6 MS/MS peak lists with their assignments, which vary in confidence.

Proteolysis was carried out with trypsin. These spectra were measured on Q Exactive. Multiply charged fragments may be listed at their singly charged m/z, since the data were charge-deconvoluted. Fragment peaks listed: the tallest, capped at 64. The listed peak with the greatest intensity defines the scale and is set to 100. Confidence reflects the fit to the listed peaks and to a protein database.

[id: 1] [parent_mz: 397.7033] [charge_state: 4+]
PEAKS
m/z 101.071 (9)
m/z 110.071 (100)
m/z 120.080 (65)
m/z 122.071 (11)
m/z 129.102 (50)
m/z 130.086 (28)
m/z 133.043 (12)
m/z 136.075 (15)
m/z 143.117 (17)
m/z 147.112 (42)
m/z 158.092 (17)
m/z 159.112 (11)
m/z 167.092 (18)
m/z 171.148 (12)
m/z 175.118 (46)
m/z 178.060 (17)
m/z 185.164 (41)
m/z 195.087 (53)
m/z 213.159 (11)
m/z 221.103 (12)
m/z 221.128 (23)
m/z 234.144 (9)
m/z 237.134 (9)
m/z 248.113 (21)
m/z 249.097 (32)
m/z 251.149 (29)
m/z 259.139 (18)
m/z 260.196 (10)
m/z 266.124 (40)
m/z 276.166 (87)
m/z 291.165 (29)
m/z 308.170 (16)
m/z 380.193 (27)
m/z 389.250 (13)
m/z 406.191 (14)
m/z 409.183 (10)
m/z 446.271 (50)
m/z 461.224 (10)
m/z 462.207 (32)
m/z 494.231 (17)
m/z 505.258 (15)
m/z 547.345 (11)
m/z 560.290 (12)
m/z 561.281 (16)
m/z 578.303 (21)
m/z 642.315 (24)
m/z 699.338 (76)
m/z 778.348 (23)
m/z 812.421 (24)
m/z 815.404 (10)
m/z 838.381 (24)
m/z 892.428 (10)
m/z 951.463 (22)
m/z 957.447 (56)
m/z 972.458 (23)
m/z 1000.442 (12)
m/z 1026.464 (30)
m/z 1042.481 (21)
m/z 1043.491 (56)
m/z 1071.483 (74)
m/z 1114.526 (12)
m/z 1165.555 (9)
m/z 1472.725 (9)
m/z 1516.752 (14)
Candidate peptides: {"AGHIDVLVNNAGITR, carrying a calcium ion in place of two protons (+37.947 Da) at an undetermined site": "90%"}
Interpreted peaks: 175.118 -> y1; 276.166 -> y2; 389.250 -> y3; 446.271 -> y4; 1516.752 -> y14; 266.124 -> b3; 957.447 -> b9; 1071.483 -> b10; 158.092 -> y1-NH3; 259.139 -> y2-NH3; 248.113 -> b3-H2O; 101.071 -> a2; 1043.491 -> a10; 308.170 -> int. GHI; 110.071 -> imm H

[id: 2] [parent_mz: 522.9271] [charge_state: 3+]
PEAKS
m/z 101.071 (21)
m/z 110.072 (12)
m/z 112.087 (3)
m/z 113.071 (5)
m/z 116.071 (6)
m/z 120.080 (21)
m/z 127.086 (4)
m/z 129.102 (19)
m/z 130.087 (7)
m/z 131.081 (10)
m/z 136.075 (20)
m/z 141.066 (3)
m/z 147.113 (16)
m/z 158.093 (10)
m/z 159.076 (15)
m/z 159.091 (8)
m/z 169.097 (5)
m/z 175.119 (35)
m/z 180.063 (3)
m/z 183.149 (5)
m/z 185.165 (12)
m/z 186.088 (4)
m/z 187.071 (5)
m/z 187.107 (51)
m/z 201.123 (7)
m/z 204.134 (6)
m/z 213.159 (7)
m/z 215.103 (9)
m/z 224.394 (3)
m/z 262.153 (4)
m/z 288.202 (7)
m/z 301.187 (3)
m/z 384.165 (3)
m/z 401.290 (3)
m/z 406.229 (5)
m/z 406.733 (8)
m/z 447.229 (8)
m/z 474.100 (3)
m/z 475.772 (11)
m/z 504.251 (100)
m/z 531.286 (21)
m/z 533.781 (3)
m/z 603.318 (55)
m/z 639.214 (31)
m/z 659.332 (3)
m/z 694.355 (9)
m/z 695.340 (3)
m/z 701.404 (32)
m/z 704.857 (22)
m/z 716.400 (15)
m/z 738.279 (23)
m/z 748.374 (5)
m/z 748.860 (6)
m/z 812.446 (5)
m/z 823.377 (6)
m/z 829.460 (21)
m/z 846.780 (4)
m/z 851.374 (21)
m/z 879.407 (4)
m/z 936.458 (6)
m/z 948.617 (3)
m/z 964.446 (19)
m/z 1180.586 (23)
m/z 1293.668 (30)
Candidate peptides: {"ASDIDDVILVGGQSR, carrying a sodium ion in place of a proton (+21.982 Da) at an undetermined site": "90%"}
Interpreted peaks: 175.119 -> y1; 262.153 -> y2; 447.229 -> y4; 504.251 -> y5; 603.318 -> y6; 716.400 -> y7; 1180.586 -> y11; 1293.668 -> y12; 704.857 -> y13++; 748.374 -> y14++; 159.076 -> b2; 639.214 -> b6; 738.279 -> b7; 851.374 -> b8; 964.446 -> b9; 158.093 -> y1-NH3; 406.733 -> y8-NH3++; 141.066 -> b2-H2O; 131.081 -> a2; 823.377 -> a8; 936.458 -> a9; 185.165 -> int. VI-CO; 186.088 -> int. GQ; 187.107 -> int. DV-CO; 213.159 -> int. VI; 215.103 -> int. DV; 101.071 -> imm Q; 112.087 -> imm R-NH3

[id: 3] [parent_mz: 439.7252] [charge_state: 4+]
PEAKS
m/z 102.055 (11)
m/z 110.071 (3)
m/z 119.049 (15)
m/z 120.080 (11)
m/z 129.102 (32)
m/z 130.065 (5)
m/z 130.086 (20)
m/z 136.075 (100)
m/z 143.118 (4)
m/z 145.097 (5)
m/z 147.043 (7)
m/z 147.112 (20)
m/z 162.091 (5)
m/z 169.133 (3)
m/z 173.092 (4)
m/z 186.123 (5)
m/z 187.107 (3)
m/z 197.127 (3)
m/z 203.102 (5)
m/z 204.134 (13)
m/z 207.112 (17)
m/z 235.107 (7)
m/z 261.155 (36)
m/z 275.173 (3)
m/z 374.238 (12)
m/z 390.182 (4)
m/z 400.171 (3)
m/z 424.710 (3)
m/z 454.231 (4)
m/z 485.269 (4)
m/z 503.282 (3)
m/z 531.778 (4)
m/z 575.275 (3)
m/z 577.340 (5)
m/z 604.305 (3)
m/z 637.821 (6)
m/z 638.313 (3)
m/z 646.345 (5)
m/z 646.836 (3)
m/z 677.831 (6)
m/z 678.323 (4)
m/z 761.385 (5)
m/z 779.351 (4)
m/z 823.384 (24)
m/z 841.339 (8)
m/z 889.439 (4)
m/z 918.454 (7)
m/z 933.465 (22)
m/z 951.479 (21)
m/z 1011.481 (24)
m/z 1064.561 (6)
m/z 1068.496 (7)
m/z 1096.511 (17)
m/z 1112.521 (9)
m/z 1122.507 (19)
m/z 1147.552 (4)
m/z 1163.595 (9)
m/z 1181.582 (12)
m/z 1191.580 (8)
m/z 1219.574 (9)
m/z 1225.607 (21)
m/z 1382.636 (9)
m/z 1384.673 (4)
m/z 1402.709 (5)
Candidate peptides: {"YATENIIPVTLELGGK with a calcium ion in place of two protons (+37.947 Da); the site is not settled": "90%"}
Interpreted peaks: 147.112 -> y1; 204.134 -> y2; 261.155 -> y3; 374.238 -> y4; 951.479 -> y9; 1064.561 -> y10; 646.345 -> y12++; 761.385 -> y14++; 235.107 -> b2; 1382.636 -> b12; 129.102 -> y1-H2O; 130.086 -> y1-NH3; 186.123 -> y2-H2O; 187.107 -> y2-NH3; 933.465 -> y9-H2O; 1402.709 -> y13-H2O; 207.112 -> a2; 145.097 -> int. AT-CO; 169.133 -> int. PV-CO; 173.092 -> int. AT; 197.127 -> int. PV; 102.055 -> imm E; 136.075 -> imm Y

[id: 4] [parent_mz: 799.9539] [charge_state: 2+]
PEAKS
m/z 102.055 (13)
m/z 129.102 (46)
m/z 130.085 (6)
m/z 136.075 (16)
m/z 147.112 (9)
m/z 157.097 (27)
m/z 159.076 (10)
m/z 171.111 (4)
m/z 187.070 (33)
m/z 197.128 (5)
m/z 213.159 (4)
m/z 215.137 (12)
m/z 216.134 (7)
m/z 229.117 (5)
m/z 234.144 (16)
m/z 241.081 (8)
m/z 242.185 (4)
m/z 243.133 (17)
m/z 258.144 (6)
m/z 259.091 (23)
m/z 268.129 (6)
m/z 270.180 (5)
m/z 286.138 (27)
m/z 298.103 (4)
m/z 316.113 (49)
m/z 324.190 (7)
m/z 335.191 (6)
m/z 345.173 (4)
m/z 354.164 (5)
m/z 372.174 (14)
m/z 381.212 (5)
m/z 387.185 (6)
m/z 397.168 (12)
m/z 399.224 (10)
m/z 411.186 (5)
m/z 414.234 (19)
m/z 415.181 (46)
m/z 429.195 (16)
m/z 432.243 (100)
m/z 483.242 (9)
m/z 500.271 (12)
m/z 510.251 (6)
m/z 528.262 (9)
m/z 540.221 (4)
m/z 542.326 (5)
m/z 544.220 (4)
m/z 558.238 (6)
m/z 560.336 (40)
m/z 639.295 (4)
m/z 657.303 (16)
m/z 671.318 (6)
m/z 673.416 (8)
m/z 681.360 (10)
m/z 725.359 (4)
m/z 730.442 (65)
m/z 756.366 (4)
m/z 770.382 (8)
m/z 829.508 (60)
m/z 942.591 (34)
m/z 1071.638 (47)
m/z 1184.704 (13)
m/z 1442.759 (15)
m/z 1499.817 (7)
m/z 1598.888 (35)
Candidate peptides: none found

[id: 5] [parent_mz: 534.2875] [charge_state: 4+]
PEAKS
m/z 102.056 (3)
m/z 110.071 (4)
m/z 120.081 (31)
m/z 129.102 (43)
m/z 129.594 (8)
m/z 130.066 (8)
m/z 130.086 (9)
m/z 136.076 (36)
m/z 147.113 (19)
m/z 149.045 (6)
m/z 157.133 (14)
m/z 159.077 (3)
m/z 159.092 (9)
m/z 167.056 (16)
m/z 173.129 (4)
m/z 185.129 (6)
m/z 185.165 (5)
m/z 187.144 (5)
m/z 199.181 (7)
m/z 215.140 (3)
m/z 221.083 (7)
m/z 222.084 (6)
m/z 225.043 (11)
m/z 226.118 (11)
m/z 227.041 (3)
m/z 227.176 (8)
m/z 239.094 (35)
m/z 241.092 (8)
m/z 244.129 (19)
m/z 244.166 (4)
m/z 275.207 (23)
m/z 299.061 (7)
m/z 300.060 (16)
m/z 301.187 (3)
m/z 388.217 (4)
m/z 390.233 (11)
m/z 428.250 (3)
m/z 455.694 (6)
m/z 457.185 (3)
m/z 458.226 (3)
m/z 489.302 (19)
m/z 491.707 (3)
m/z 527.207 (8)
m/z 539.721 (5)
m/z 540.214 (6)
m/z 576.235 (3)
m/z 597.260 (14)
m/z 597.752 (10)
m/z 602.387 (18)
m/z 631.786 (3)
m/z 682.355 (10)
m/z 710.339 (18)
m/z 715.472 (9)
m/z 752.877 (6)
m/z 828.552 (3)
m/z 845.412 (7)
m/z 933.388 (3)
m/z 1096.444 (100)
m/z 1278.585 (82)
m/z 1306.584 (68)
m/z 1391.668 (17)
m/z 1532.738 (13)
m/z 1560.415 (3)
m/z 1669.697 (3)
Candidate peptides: {"ADTLTAELENPLILLVDKK + a calcium ion in place of two protons (+37.947 Da) (site open)": "40%"}
Interpreted peaks: 147.113 -> y1; 275.207 -> y2; 390.233 -> y3; 489.302 -> y4; 602.387 -> y5; 715.472 -> y6; 828.552 -> y7; 1096.444 -> b10; 1306.584 -> b12; 1532.738 -> b14; 129.102 -> y1-H2O; 130.086 -> y1-NH3; 129.594 -> y2-NH3++; 159.077 -> a2; 1278.585 -> a12; 102.056 -> imm E

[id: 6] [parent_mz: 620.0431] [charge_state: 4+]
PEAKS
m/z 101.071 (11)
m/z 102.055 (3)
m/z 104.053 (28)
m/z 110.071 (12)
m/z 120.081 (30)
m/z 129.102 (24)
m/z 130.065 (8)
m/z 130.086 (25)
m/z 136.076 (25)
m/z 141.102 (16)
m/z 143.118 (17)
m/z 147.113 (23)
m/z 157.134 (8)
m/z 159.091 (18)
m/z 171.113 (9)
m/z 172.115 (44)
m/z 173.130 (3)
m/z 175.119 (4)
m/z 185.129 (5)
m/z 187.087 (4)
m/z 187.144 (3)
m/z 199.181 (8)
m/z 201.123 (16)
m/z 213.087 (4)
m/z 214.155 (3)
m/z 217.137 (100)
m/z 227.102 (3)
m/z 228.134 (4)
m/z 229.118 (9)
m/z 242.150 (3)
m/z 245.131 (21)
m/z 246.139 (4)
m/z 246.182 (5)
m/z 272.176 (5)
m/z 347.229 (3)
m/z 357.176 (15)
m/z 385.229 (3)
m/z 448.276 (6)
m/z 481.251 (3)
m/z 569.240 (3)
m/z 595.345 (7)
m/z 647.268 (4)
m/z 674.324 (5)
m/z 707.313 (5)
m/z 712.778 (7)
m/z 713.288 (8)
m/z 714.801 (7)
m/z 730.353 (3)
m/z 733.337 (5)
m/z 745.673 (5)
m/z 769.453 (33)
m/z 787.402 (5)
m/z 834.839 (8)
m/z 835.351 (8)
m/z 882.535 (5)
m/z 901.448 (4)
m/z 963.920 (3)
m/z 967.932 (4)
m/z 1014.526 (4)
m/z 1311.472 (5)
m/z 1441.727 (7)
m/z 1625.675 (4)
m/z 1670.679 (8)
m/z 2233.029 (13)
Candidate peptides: {"MIIWGNHSSTQYPDLTFTTVK with a calcium ion in place of two protons (+37.947 Da); the site is not settled": "40%"}
Interpreted peaks: 147.113 -> y1; 246.182 -> y2; 347.229 -> y3; 448.276 -> y4; 595.345 -> y5; 707.313 -> y18+++; 2233.029 -> y19; 245.131 -> b2; 834.839 -> b14++; 129.102 -> y1-H2O; 130.086 -> y1-NH3; 217.137 -> a2; 173.130 -> int. TV-CO; 201.123 -> int. TV; 101.071 -> imm Q; 104.053 -> imm M; 110.071 -> imm H; 120.081 -> imm F; 136.076 -> imm Y; 159.091 -> imm W